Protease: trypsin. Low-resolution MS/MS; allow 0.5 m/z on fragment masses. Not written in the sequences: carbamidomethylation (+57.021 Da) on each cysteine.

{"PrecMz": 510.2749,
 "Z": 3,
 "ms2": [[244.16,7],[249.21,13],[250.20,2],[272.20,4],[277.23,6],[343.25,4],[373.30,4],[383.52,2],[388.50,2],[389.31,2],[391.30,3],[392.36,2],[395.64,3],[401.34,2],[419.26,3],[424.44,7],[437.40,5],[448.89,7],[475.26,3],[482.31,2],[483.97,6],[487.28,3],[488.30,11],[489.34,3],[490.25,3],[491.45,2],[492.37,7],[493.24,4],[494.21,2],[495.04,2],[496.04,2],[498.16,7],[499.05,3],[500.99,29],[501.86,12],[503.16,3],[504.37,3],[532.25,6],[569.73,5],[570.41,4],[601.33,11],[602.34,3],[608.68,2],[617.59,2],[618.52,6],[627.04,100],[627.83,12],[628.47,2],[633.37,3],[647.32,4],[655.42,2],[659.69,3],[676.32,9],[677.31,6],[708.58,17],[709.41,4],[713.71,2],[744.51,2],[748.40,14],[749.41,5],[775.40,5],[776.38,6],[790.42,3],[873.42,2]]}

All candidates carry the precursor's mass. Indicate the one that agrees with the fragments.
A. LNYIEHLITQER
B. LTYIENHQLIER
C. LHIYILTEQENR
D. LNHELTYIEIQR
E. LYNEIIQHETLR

LYNEIIQHETLR, candidate E. b and y ions that find a matching peak: 7 for A, 2 for B, 5 for C, 3 for D and 11 for E.

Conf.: 0.99
Annotated peaks: 249.21 a2+; 277.23 b2+; 391.30 b3+; 448.89 y7++; 627.04 y10++; 633.37 b5+; 708.58 y11++